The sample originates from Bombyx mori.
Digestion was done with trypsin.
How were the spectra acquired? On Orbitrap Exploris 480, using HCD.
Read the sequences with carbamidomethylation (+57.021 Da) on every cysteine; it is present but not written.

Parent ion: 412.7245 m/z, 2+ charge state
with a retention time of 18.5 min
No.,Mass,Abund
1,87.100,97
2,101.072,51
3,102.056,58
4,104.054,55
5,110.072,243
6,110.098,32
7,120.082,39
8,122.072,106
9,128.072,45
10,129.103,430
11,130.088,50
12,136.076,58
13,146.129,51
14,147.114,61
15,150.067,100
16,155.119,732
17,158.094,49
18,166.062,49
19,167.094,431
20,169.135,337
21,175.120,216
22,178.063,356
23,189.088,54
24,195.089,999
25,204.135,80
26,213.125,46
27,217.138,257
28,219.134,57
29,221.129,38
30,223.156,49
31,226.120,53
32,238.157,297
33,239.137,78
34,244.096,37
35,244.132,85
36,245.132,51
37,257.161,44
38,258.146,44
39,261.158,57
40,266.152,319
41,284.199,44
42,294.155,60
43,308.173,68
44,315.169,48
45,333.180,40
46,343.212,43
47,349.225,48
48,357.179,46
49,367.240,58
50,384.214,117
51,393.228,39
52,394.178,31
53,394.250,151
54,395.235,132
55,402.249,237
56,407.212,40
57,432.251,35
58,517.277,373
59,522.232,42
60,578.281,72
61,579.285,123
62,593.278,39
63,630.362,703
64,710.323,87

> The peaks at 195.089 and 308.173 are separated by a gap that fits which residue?
The gap amounts to 113.084; the matching residue is leucine or isoleucine (L/I) at residue mass 113.084.

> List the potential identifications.
GHIDQVR - 98%

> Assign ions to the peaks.
195.089,b2
630.362,y5
167.094,a2
517.277,y4
110.072,Imm-H
402.249,y3
175.120,y1
384.214,y6++
308.173,b3
101.072,Imm-Q
158.094,y1-NH3
357.179,int IDQ
257.161,y2-NH3

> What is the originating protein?
26S proteasome non-ATPase regulatory subunit 13 (693113, Q2F5J1), residues 330 to 336.

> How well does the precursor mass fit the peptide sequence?
Theoretical m/z = 412.7223, thus error = +5.3 ppm.

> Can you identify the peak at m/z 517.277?
The peak at m/z 517.277 comes from y4, that is, the last 4 residues (DQVR), charge 1+.